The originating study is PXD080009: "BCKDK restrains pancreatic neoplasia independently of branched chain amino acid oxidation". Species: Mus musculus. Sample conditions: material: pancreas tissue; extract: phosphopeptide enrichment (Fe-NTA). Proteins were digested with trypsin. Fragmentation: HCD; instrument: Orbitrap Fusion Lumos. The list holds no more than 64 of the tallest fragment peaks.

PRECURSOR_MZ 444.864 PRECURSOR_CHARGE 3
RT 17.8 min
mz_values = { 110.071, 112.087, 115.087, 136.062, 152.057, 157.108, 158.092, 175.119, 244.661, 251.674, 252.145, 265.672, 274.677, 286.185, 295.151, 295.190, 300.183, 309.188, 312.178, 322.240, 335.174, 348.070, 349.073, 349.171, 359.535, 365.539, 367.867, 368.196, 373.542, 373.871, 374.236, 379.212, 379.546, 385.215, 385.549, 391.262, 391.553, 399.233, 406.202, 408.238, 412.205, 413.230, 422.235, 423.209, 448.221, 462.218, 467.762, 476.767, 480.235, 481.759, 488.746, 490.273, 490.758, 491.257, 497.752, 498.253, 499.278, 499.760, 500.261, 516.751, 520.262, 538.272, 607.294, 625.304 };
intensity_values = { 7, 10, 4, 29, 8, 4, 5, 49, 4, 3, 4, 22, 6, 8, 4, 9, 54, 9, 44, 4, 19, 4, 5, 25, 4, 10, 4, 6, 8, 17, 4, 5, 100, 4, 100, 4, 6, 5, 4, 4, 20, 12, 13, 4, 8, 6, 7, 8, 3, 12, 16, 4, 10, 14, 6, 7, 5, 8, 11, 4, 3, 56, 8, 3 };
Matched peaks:
imm(H)	110.071
imm(R-NH3)	112.087
y1-H2O	157.108
y1-NH3	158.092
y1	175.119
b2-H3PO4^2	265.672
y2-NH3	295.151
y2	312.178
b3-H3PO4^2	349.171
precursor-H3PO4^3	412.205
y3-H2O	423.209
b5-H3PO4^2	462.218
y4-H2O	520.262
y4	538.272
y5-H3PO4	607.294
Sequences that fit:
1) (tmtpro)-S(ph)RS(ph)PEHR [99%]
Formula: C42[13C]7H84N16[15N]2O21P2 | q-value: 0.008 | Organism: Mus musculus